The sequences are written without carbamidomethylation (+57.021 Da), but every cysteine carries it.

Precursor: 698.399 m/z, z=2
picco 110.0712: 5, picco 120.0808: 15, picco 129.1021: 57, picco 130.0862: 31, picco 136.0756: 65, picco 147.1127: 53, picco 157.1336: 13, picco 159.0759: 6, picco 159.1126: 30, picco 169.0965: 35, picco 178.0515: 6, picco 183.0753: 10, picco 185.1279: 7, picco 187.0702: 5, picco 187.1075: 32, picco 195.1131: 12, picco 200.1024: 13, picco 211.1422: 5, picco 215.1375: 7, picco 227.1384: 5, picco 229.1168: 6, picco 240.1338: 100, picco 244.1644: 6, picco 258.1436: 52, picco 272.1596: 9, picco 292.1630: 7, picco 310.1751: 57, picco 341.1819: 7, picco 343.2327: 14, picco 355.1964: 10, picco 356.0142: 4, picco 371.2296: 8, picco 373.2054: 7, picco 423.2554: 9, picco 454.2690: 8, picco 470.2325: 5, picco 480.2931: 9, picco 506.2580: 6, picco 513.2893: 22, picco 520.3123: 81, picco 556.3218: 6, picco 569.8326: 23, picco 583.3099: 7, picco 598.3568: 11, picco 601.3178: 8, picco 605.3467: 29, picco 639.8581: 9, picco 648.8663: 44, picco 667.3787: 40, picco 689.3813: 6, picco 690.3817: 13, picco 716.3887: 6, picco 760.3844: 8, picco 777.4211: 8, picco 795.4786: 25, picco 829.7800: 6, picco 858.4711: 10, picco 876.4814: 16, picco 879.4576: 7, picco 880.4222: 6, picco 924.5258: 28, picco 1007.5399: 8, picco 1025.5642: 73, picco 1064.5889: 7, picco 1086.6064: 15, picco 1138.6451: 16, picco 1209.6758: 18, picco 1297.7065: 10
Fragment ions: 120.0808: immonium F, 129.1021: y1-H2O, 130.0862: y1-NH3, 136.0756: immonium Y, 147.1127: y1, 157.1336: AL-CO internal, 159.0759: SA internal, 159.1126: a2, 169.0965: b2-H2O, 185.1279: AL internal, 187.1075: b2, 211.1422: PL internal, 215.1375: LT internal, 240.1338: b3-H2O, 258.1436: b3, 272.1596: SAL internal, 292.1630: y2-H2O, 310.1751: y2, 343.2327: a4, 371.2296: b4, 373.2054: SALT internal, 423.2554: y3, 454.2690: b5-H2O, 506.2580: TEKF internal, 513.2893: y8 2+, 520.3123: y4, 569.8326: y9 2+, 583.3099: b6-H2O, 601.3178: b6, 605.3467: y10 2+, 639.8581: y11-H2O 2+, 648.8663: y11 2+, 667.3787: y5, 689.3813: precursor-H2O 2+, 795.4786: y6, 858.4711: b8-H2O, 876.4814: b8, 924.5258: y7, 1007.5399: y8-H2O, 1025.5642: y8, 1086.6064: b10, 1138.6451: y9, 1209.6758: y10
Sequence: VSALTEKFPLYK (almost certain, 99%)
Modifications: none | Chemical formula: C67H106N14O18 | Monoisotopic mass: 1394.7810 Da | Matched intensity: 85% | Bonds covered: 11 of 11 | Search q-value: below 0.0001 | Taxon: Bacillus atrophaeus | Stretches of unproven order: none

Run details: The biological material was derived from Bacillus atrophaeus ATCC 9372. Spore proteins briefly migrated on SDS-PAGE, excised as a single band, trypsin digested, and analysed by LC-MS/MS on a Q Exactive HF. The sample: strain: ATCC 9372; material: spores; extract: SDS-PAGE single band, trypsin digest. Digestion: trypsin. Which instrument? Q Exactive HF.